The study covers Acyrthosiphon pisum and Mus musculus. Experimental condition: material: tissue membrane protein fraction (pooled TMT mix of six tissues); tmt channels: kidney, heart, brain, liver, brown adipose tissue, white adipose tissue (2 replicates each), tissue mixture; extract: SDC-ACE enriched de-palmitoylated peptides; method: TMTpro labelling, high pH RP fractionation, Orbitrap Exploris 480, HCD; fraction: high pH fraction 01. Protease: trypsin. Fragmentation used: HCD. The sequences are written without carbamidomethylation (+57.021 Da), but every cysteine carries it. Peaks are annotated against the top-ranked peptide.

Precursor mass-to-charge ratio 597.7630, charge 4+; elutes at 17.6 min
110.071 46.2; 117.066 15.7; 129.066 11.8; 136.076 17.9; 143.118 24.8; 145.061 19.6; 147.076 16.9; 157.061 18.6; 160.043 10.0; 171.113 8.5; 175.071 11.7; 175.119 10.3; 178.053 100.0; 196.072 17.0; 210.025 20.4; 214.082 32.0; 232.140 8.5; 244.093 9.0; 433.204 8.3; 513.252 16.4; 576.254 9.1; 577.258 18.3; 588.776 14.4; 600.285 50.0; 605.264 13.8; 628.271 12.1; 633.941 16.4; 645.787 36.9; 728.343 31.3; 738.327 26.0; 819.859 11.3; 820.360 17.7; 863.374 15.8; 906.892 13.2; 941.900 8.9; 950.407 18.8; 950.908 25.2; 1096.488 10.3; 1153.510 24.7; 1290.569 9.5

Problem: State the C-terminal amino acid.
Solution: The residue is arginine (R).

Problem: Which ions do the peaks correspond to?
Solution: 110.071 immonium H, 117.066 a2, 136.076 immonium Y, 143.118 GL-CO internal, 145.061 b2, 147.076 SS-CO internal, 157.061 SS-H2O internal, 171.113 GL internal, 175.071 SS internal, 175.119 y1, 214.082 b3-H2O, 232.140 y2, 433.204 y8^2, 513.252 y5, 577.258 y12^2, 600.285 y6, 633.941 y19^3, 645.787 y13^2, 728.343 y7, 738.327 y15^2, 819.859 y16^2, 820.360 y16^2 isotope, 863.374 y17^2, 906.892 y18^2, 941.900 y19-NH3^2, 950.407 y19^2, 950.908 y19^2 isotope, 1096.488 y11, 1153.510 y12, 1290.569 y13

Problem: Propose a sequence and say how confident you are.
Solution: GSSSGLSSSYGQHGSGSHQSSGHGR
Chance of being right: 99%

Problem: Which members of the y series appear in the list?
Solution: y1, y2, y5, y6, y7, y8, y11, y12, y13, y15, y16, y17, y18 and y19.

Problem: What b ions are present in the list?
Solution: b2.

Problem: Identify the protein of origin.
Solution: Hornerin (HRNR, Q86YZ3, Homo sapiens), residues 743 to 767.